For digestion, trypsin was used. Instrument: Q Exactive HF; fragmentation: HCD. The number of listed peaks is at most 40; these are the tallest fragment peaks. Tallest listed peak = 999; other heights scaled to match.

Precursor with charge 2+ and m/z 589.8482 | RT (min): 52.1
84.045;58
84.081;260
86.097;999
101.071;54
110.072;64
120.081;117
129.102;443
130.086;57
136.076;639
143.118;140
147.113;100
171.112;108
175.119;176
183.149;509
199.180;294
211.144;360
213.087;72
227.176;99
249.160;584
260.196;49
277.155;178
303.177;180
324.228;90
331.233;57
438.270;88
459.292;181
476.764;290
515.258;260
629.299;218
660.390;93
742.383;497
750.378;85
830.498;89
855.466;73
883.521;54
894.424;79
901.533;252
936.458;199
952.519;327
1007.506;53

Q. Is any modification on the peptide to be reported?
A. Nope.

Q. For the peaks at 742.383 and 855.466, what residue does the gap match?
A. The distance between the peaks is 113.083, which fits the residue mass of leucine or isoleucine (L/I), 113.084.

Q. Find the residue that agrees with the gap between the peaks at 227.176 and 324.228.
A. The gap equals 97.052 and corresponds to proline (P), which has a residue mass of 97.053.

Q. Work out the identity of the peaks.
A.
  175.119 y1 +R
  303.177 y3 +GA
  515.258 y5 +PD
  629.299 y6 +N
  742.383 y7 +L
  855.466 y8 +I
  952.519 y9 +P
  476.764 y9++
  227.176 b2 +II
  324.228 b3 +P
  199.180 a2
  183.149 internal IP-CO
  211.144 internal IP
  213.087 internal PD
  438.270 internal PILN
  86.097 imm. L/I

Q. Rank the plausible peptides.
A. IIPILNPDGAR (firm, 99%)

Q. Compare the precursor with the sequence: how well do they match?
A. Calc. m/z 589.8482, error -0.1 ppm.